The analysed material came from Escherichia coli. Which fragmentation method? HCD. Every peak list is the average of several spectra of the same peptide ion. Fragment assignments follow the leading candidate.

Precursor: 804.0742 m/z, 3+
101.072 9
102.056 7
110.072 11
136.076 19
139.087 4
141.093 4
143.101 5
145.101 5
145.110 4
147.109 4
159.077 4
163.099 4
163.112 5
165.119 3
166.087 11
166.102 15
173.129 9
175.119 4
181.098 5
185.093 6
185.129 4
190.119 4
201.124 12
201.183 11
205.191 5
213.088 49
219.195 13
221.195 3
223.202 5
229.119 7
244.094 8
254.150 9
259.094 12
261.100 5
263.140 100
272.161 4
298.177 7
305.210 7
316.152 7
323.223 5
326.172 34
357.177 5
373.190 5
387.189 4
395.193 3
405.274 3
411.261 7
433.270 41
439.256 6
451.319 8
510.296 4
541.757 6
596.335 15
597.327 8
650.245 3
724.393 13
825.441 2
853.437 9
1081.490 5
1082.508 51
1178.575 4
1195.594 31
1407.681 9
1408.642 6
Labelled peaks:
| m/z | ion |
|---|---|
| 166.087 | y1 +F |
| 263.140 | y2 +P |
| 433.270 | b1 +(itraq8)-Q |
| 596.335 | b2 +Y |
| 724.393 | b3 +Q |
| 853.437 | b4 +E |
| 1082.508 | b6 +ND |
| 1195.594 | b7 +L |
| 1407.681 | b9 +PD |
| 373.190 | y3-H2O |
| 1178.575 | b7-NH3 |
| 405.274 | a1 |
| 825.441 | a4 |
| 159.077 | int. AS |
| 173.129 | int. SL-CO |
| 185.093 | int. PD-CO |
| 185.129 | int. IA |
| 201.124 | int. SL |
| 213.088 | int. PD |
| 229.119 | int. DL |
| 244.094 | int. EN |
| 254.150 | int. IAS-H2O |
| 272.161 | int. IAS |
| 316.152 | int. SLD |
| 326.172 | int. DLP |
| 357.177 | int. LDQ |
| 387.189 | int. ASLD |
| 439.256 | int. LPDL |
| 510.296 | int. PDLIA |
| 597.327 | int. PDLIAS |
| 101.072 | Q immonium |
| 102.056 | E immonium |
| 136.076 | Y immonium |
| 305.210 | intact tag |
Sequence: (itraq8)-QYQENDLPDLIASLDQPF - 0.99
Modifications: an iTRAQ 8-plex tag on the N-terminus
Formula: C101[13C]7H164N25[15N]O36
Calculated monoisotopic mass: 2409.2007 Da
Matched intensity: 74%
Bond coverage: 9 of 17
Protein match: 23S rRNA (guanosine-2'-O-)-methyltransferase RlmB (rlmB, P63177)
Residues: 79-96
Order not shown by the fragments: N5-D6, P8-D9, L10-Q16